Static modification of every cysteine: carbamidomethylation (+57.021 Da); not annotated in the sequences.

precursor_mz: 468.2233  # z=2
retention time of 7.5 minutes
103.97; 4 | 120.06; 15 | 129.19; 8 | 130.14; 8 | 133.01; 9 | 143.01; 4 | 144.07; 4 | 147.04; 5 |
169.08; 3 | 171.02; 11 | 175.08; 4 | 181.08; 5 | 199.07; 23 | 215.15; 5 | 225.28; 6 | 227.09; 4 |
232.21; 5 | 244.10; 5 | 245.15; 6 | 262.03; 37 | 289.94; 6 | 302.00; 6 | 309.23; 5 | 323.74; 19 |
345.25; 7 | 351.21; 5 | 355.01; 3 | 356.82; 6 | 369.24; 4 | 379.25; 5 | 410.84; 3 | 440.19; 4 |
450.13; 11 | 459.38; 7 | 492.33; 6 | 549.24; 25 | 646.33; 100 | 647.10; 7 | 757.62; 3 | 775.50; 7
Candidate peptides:
- CEPGFLGR (high, 99%)
PTMs: only the fixed ones; Matched intensity: 62%; Cleavages seen: 7 of 7; Order taken from the database: none
Peak identities: 120.06 (imm(F)), 133.01 (a1), 175.08 (y1), 215.15 (y2-NH3), 232.21 (y2), 262.03 (a2), 289.94 (b2), 323.74 (y6++), 345.25 (y3), 369.24 (b3-H2O), 459.38 (precursor-H2O++), 492.33 (y4), 549.24 (y5), 646.33 (y6), 775.50 (y7)

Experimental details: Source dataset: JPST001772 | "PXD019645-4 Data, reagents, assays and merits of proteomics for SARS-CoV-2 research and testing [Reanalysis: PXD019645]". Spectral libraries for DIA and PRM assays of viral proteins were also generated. Digestion enzyme: trypsin. Instrument = Orbitrap Fusion Lumos. Fragment tolerance: 0.5 m/z.